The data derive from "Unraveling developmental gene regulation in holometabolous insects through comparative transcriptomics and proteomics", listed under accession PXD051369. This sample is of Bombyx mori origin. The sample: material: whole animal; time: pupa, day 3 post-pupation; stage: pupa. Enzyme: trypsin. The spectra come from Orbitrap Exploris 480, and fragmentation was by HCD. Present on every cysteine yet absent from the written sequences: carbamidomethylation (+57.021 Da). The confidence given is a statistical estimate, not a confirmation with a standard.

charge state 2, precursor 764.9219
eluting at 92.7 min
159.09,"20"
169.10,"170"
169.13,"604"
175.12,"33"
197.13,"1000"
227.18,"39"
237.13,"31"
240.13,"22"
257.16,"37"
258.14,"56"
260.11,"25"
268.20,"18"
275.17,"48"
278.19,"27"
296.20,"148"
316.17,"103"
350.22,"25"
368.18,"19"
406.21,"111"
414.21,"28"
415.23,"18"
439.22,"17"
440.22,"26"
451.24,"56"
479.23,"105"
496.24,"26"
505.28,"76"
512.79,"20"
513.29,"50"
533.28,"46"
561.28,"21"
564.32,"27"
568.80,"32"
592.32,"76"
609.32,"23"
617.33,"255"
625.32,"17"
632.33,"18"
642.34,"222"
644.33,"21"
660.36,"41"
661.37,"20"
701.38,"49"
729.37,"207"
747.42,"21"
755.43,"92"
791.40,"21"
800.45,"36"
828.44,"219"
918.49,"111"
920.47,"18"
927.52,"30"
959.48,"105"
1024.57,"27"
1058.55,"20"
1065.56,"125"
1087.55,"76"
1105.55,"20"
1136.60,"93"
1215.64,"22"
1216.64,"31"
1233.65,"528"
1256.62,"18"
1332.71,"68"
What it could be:
1) VPVPAFYIHVMQK	99%
Modifications: none | Molecular formula: C74H113N17O16S | Precursor error: +1.3 ppm | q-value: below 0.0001 | Measured neutral mass: 1527.829 Da
Peak identities: 197.13 is b2, 169.13 is a2, 1233.65 is y10, 617.33 is y10++, 642.34 is y5, 729.37 is int. PAFYIH, 169.10 is int. PA, 296.20 is b3, 1065.56 is y8, 406.21 is y3, 918.49 is y7, 479.23 is int. PAFY, 316.17 is int. PAF, 1136.60 is y9, 755.43 is y6, 505.28 is y4, 592.32 is int. PAFYI, 1332.71 is y11, 258.14 is y2-NH3, 451.24 is y7-NH3++, 513.29 is int. YIHV, 275.17 is y2, 533.28 is y8++, 257.16 is y2-H2O, 568.80 is y9++, 237.13 is int. HV, 414.21 is int. YIH, 278.19 is b3-H2O, 1024.57 is b9, 496.24 is int. HVMQ, 350.22 is int. IHV, 260.11 is int. MQ, 561.28 is int. FYIH, 512.79 is b9++, 368.18 is int. HVM, 268.20 is a3